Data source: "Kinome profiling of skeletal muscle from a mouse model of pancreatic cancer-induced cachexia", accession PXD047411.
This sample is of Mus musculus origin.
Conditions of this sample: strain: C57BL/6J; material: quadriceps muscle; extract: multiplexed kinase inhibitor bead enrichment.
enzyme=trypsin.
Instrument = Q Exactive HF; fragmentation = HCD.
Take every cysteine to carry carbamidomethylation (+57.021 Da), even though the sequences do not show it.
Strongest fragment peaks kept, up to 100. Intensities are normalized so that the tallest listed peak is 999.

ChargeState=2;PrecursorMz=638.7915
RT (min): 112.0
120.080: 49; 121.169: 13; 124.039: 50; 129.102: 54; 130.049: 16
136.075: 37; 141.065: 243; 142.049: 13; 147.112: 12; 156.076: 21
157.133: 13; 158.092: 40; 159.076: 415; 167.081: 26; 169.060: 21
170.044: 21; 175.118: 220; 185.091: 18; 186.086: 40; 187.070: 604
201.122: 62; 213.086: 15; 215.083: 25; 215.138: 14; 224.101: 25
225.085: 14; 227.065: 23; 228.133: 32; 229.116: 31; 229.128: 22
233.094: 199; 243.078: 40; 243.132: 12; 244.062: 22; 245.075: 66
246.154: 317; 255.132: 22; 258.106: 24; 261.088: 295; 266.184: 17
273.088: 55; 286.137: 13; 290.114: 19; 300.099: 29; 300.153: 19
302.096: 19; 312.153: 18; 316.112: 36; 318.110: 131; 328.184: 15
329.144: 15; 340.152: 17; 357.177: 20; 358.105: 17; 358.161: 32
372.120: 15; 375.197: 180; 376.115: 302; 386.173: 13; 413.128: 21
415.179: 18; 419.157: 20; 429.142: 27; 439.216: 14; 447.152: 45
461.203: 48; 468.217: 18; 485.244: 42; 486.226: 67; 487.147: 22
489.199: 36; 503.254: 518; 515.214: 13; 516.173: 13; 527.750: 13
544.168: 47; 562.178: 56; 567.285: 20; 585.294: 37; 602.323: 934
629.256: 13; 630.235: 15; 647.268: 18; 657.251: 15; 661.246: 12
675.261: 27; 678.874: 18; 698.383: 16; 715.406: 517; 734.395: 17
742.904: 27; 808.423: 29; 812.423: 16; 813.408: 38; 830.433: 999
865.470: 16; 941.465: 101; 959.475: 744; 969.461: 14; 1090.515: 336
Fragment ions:
- y1-NH3, 158.092
- a2, 159.076
- b2-H2O, 169.060
- y1, 175.118
- b2, 187.070
- int(DI-CO), 201.122
- int(ED-H2O), 227.065
- int(VQ), 228.133
- int(DI), 229.116
- y2-NH3, 229.128
- int(EM-CO), 233.094
- int(EM-H2O), 243.078
- int(ED), 245.075
- y2, 246.154
- int(QE), 258.106
- int(EM), 261.088
- a3, 290.114
- b3-H2O, 300.099
- b3, 318.110
- int(DIV), 328.184
- int(QEA), 329.144
- int(VQE), 357.177
- int(MED-H2O), 358.105
- int(EDI), 358.161
- y3, 375.197
- int(MED), 376.115
- a4, 419.157
- b4-H2O, 429.142
- b4, 447.152
- y4-H2O, 485.244
- y4-NH3, 486.226
- int(MEDI), 489.199
- y4, 503.254
- b5-H2O, 544.168
- b5, 562.178
- y5-NH3, 585.294
- y5, 602.323
- a6, 647.268
- b6-H2O, 657.251
- b6, 675.261
- y6-NH3, 698.383
- y6, 715.406
- y7-H2O, 812.423
- y7-NH3, 813.408
- y7, 830.433
- y8-H2O, 941.465
- y8, 959.475
- y9, 1090.515
Rank 1: GEMEDIVQEAR
Confidence in the match: high
Formula: C51H85N15O21S
Monoisotopic mass: 1275.5765 Da
Mass error: -6.3 ppm
Intensity explained: 85%